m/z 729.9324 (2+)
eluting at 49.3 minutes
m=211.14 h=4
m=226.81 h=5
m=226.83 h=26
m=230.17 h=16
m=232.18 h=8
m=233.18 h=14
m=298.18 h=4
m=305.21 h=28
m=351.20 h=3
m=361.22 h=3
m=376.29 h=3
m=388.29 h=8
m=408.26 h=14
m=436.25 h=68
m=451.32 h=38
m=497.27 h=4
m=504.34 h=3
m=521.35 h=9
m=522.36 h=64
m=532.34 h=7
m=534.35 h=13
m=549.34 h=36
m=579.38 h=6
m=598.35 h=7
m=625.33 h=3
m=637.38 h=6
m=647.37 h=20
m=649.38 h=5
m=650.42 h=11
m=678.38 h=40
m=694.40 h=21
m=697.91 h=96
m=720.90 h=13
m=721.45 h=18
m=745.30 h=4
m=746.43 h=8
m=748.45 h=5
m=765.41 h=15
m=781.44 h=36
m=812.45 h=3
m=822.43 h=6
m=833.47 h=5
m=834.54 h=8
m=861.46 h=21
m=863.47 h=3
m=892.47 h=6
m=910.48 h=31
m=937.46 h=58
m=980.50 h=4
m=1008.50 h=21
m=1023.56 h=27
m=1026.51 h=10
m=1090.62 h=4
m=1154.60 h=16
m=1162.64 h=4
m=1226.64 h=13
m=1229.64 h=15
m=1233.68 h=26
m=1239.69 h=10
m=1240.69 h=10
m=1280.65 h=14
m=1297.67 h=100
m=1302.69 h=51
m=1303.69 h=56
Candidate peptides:
1) PLSAQQLAAQK(+304.21) (prob. 90%)
Formula: C58[13C]7H112N16[15N]2O19
Fragment ions:
451.32,y1 +K(+304.21)
579.38,y2 +Q
650.42,y3 +A
721.45,y4 +A
834.54,y5 +L
211.14,b2 +PL
298.18,b3 +S
497.27,b5 +AQ
625.33,b6 +Q
351.20,b4-H2O
305.21,intact tag

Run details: Proteins were proteolysed with trypsin. The spectra were recorded on Orbitrap Fusion Lumos.